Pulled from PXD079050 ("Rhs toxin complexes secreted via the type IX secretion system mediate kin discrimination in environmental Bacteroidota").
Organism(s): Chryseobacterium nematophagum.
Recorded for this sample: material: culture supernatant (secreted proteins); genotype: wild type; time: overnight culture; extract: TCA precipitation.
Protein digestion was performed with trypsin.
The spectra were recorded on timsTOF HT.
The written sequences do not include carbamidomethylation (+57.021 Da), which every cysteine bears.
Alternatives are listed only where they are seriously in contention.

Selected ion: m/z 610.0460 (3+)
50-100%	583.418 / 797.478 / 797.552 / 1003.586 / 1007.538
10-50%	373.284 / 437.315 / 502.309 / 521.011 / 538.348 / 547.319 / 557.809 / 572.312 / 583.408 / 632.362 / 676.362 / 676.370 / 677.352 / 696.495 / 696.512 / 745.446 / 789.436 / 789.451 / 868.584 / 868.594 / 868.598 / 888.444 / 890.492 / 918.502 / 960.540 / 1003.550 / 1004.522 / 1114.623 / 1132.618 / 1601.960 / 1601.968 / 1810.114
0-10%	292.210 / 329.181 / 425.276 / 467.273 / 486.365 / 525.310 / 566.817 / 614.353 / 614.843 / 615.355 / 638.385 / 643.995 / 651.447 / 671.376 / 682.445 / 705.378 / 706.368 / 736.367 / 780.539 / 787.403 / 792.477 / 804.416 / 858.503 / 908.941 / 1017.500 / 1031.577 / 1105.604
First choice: LILKN[Deamidated]VDYATLPIIIK, 95%
Molecular formula: C88H150N18O23 | Calculated monoisotopic mass: 1827.1121 Da | Explained intensity: 49% | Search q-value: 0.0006 | Measured neutral mass: 1827.116 Da | Order not fixed by the main ion series: L3-V6, I14-K16
Labelled peaks: 292.210: y5(2+), 373.284: y3, 425.276: internal TLPI, 437.315: internal LPII, 486.365: y4, 557.809: b10-18(2+), 566.817: b10(2+), 583.418: y5, 614.353: b11-18(2+), 614.843: b11-17(2+), 682.445: b6, 696.495: y6, 792.477: y14-18(2+), 797.478: b7, 797.552: y7, 868.584: y8, 960.540: b8, 1003.586: a9, 1031.577: b9, 1114.623: b10-18, 1132.618: b10, 1601.960: y14